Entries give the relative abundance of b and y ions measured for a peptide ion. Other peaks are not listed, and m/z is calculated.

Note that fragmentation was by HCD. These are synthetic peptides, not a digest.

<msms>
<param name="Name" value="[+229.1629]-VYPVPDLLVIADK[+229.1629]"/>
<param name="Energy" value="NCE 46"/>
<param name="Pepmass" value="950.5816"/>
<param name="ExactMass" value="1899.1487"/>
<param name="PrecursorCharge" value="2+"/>
<mz>329.239 376.276 491.303 492.302 562.340 589.355 675.424 688.423 774.492 887.576 900.503 1000.660 1013.587 1126.671 1212.740</mz>
<intensity>999 480 150 659 170 120 130 130 60 20 130 10 30 10 20</intensity>
<annotation>"b1+" "y1+" "y2+" "b2+" "y3+" "b3+" "y4+" "b4+" "y5+" "y6+" "b6+" "y7+" "b7+" "b8+" "y9+"</annotation>
</msms>

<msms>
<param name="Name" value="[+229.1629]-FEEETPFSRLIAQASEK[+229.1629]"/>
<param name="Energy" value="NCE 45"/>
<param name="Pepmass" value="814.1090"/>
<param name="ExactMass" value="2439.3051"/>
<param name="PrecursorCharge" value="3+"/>
<mz>253.163 376.276 377.239 505.318 506.281 592.350 635.324 663.387 666.396 676.838 764.366 788.456 791.446 838.980 862.483 865.414 903.502 962.467 968.504 975.567 1088.651 1109.535 1196.567</mz>
<intensity>40 999 500 260 629 430 659 460 50 110 939 100 210 60 410 969 50 50 50 150 100 150 120</intensity>
<annotation>"y2++" "y1+" "b1+" "y2+" "b2+" "y3+" "b3+" "y4+" "y10++" "b9++" "b4+" "y12++" "y5+" "y13++" "y6+" "b5+" "y14++" "b6+" "b15++" "y7+" "y8+" "b7+" "b8+"</annotation>
</msms>

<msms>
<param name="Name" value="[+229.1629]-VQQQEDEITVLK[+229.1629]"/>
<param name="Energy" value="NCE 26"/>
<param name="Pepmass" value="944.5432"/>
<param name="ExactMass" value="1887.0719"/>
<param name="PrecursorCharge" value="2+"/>
<mz>329.239 376.276 457.297 489.360 585.356 588.428 689.476 713.414 802.560 842.457 931.603 957.484 1046.630 1086.526 1175.672 1199.611 1300.658 1303.731 1399.727 1431.789 1512.811 1559.848</mz>
<intensity>649 999 420 709 310 250 519 250 230 250 529 639 180 300 200 340 210 190 280 170 340 300</intensity>
<annotation>"b1+" "y1+" "b2+" "y2+" "b3+" "y3+" "y4+" "b4+" "y5+" "b5+" "y6+" "b6+" "y7+" "b7+" "y8+" "b8+" "b9+" "y9+" "b10+" "y10+" "b11+" "y11+"</annotation>
</msms>

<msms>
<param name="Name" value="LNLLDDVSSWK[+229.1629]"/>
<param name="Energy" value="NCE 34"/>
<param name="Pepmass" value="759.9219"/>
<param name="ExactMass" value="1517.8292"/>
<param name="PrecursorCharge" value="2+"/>
<mz>228.134 341.218 376.276 454.302 562.355 569.329 649.387 684.356 736.419 835.488 950.514 1065.541 1178.625</mz>
<intensity>899 529 500 40 300 40 340 50 999 230 260 450 220</intensity>
<annotation>"b2+" "b3+" "y1+" "b4+" "y2+" "b5+" "y3+" "b6+" "y4+" "y5+" "y6+" "y7+" "y8+"</annotation>
</msms>

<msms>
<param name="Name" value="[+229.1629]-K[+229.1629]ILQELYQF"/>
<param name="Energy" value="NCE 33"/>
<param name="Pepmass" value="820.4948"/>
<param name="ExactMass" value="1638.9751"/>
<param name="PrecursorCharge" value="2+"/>
<mz>166.086 294.145 457.208 471.331 535.852 587.428 592.394 673.926 700.512 737.955 813.596 941.655 1070.697 1183.781 1346.845</mz>
<intensity>30 90 30 170 999 100 979 420 70 260 70 60 130 120 50</intensity>
<annotation>"y1+" "y2+" "y3+" "b4++" "b5++" "b1+" "b6++" "b7++" "b2+" "b8++" "b3+" "b4+" "b5+" "b6+" "b7+"</annotation>
</msms>

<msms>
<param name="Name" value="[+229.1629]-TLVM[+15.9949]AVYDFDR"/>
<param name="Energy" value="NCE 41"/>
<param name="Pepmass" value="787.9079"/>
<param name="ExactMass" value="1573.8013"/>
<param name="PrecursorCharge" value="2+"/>
<mz>175.119 290.146 331.218 437.214 444.302 543.370 552.241 690.406 715.305 761.443 814.373 860.511 885.410</mz>
<intensity>999 60 599 779 549 400 70 70 60 70 50 20 130</intensity>
<annotation>"y1+" "y2+" "b1+" "y3+" "b2+" "b3+" "y4+" "b4+" "y5+" "b5+" "y6+" "b6+" "y7+"</annotation>
</msms>

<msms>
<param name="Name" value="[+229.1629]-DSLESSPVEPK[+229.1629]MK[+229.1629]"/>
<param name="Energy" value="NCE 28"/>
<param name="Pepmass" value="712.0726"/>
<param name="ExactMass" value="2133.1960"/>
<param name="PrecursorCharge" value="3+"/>
<mz>345.197 376.276 432.229 481.317 507.316 545.313 545.838 643.899 674.356 687.415 730.931 761.388 795.452 814.451 848.420 851.994 879.971 895.510 961.627 1090.669 1173.584</mz>
<intensity>100 70 40 999 40 60 180 170 90 60 110 40 40 30 90 20 20 40 80 20 80</intensity>
<annotation>"b1+" "y1+" "b2+" "y4++" "y2+" "b3+" "y5++" "y7++" "b4+" "y8++" "y9++" "b5+" "y10++" "b11++" "b6+" "y11++" "b12++" "y12++" "y4+" "y5+" "b9+"</annotation>
</msms>

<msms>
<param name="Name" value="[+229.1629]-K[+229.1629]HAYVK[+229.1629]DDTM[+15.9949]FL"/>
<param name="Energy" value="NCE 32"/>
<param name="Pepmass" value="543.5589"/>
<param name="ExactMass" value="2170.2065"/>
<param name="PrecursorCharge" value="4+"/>
<mz>132.102 279.170 294.218 320.201 362.747 398.266 472.309 479.797 510.652 529.332 548.994 582.677 587.428 631.688 680.711 822.987 873.511</mz>
<intensity>170 280 40 40 80 130 130 100 220 60 749 819 20 999 140 10 10</intensity>
<annotation>"y1+" "y2+" "b1++" "b4+++" "b2++" "b3++" "b6+++" "b4++" "b7+++" "b5++" "b8+++" "b9+++" "b1+" "b10+++" "b11+++" "b8++" "b9++"</annotation>
</msms>

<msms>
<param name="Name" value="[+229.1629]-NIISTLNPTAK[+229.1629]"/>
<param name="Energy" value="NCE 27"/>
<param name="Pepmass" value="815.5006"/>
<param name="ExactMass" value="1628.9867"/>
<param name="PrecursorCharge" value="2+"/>
<mz>344.213 376.276 447.313 457.297 548.361 570.381 645.413 657.413 758.461 759.456 871.545 872.540 973.588 985.588 1060.620 1173.704 1183.688 1254.725 1286.788</mz>
<intensity>280 420 170 709 40 659 999 270 330 619 330 370 170 549 480 330 70 90 70</intensity>
<annotation>"b1+" "y1+" "y2+" "b2+" "y3+" "b3+" "y4+" "b4+" "b5+" "y5+" "b6+" "y6+" "y7+" "b7+" "y8+" "y9+" "b9+" "b10+" "y10+"</annotation>
</msms>

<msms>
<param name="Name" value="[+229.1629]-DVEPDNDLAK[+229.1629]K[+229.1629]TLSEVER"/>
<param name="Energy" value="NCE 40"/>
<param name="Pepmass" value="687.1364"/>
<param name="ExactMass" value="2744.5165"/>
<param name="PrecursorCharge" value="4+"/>
<mz>175.119 304.162 345.197 403.230 444.266 516.656 532.273 540.335 573.308 578.029 595.851 616.372 619.305 638.370 654.386 670.361 672.052 709.747 725.079 732.389 738.758 768.093 774.480 778.422 781.772 785.388 801.116 809.998 814.795 833.436 857.809 866.540 899.431 981.075 1014.458 1087.115 1127.542 1190.694</mz>
<intensity>954 61 802 257 439 30 30 45 999 484 61 45 121 61 242 30 30 30 182 91 61 15 45 45 91 379 30 91 30 136 166 45 45 45 242 91 30 15</intensity>
<annotation>"y1+" "y2+" "b1+" "y3+" "b2+" "y9+++" "y4+" "y10+++" "b3+" "y11+++" "y8++" "y12+++" "y5+" "b11+++" "y13+++" "b4+" "b12+++" "b13+++" "y15+++" "y6+" "b14+++" "y16+++" "y9++" "b10++" "b15+++" "b5+" "y17+++" "y10++" "b16+++" "y7+" "b17+++" "y11++" "b6+" "y13++" "b7+" "y15++" "b8+" "y8+"</annotation>
</msms>